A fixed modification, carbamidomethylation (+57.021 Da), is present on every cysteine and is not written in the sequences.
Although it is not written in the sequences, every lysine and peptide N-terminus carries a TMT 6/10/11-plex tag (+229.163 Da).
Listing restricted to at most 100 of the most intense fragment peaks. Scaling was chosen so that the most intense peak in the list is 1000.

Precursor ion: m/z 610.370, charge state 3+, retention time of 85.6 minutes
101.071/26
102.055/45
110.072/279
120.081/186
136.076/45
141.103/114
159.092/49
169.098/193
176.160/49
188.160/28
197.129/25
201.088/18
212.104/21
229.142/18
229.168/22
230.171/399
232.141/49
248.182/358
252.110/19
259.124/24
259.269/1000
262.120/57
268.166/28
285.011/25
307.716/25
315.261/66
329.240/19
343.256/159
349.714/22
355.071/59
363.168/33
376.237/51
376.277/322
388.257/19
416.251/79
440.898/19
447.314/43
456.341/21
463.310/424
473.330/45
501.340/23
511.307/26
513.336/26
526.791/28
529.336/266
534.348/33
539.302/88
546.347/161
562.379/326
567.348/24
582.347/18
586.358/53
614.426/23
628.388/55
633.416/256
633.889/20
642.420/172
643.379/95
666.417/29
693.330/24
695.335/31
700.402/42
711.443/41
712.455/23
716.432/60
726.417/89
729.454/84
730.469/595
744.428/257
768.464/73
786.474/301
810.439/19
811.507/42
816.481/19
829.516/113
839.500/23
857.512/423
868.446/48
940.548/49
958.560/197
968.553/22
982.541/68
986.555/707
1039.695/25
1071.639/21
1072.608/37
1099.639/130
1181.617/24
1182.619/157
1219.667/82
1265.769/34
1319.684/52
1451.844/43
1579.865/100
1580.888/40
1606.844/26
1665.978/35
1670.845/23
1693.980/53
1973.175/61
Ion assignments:
b7	986.555
y5	730.469
y2	463.310
b6	857.512
whole tag	230.171
y3	562.379
y1	376.277
b5	786.474
b2	529.336
y4	633.416
a7	958.560
internal-PA	169.098
b3	642.420
b1	343.256
b8	1099.639
internal-PA-CO	141.103
a6	829.516
b4	729.454
b5-H2O	768.464
a1	315.261
imm(W)	159.092
imm(E)	102.055
b4-H2O	711.443
internal-PAV	268.166
y5-H2O	712.455
b6-H2O	839.500
a3	614.426
a2	501.340
b7-H2O	968.553
a8	1071.639
internal-AE	201.088
Peptide matches:
1. IWISGAELPAVSK | 99%
Modifications: only the fixed ones
Bonds covered: 12 of 12
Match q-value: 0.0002
Organism: Bacillus subtilis
Residues whose order the peaks leave open: none

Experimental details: Sample origin: Bacillus subtilis PY79. Conditions of this sample: strain: PY79; material: mature spores; extract: high pH reversed-phase peptide fraction; fraction: 7. Proteins were cut into peptides with trypsin. Instrument: Orbitrap Fusion.